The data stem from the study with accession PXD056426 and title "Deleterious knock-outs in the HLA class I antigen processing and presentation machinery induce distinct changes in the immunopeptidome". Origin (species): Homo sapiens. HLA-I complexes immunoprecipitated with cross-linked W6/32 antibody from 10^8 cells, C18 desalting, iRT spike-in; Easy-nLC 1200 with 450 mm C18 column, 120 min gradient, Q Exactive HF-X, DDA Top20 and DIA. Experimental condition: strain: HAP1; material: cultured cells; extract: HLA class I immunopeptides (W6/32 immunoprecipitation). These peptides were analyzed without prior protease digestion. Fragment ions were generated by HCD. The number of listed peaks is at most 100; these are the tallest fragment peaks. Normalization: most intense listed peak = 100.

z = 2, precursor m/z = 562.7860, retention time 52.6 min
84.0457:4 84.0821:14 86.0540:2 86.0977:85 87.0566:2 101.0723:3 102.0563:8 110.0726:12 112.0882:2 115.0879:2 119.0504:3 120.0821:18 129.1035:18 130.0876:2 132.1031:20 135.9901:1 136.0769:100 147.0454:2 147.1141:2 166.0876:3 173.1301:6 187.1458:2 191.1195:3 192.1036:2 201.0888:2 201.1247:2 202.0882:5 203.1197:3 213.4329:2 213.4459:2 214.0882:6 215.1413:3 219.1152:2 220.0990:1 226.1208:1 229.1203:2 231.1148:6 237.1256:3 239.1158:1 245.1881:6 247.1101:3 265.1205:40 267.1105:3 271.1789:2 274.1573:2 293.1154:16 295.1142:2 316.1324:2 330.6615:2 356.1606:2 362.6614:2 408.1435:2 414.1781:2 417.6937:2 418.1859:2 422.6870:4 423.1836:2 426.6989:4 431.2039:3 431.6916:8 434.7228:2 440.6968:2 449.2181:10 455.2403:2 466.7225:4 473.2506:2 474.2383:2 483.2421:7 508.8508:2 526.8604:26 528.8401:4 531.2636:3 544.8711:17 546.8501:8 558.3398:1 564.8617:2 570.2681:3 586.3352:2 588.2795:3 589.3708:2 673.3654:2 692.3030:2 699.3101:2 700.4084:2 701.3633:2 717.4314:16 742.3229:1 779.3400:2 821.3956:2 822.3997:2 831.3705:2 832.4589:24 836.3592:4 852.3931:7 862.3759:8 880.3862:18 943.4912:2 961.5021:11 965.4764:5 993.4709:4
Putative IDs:
- YEDQRSTIL (prob. 0.90)
Modified residues: none; Error: +5.8 ppm; Cleavages seen: 8 of 8; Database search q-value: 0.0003
Explained peaks:
ion	m/z
imm E-H2O	84.05
imm L/I	86.10
imm Q	101.07
imm E	102.06
imm R-NH3	112.09
y(1)	132.10
imm Y	136.08
internal TI-CO	187.15
internal TI	215.14
y(2)	245.19
a(2)	265.12
b(2)	293.12
b(3)	408.14
b(7)-H2O²⁺	431.69
b(7)²⁺	440.70
internal QRST	473.25
y(5)	589.37
b(5)	692.30
y(6)-NH3	700.41
y(6)	717.43
b(6)	779.34
y(7)	832.46
a(7)	852.39
b(7)-H2O	862.38
b(7)	880.39
y(8)-H2O	943.49
y(8)	961.50
a(8)	965.48
b(8)	993.47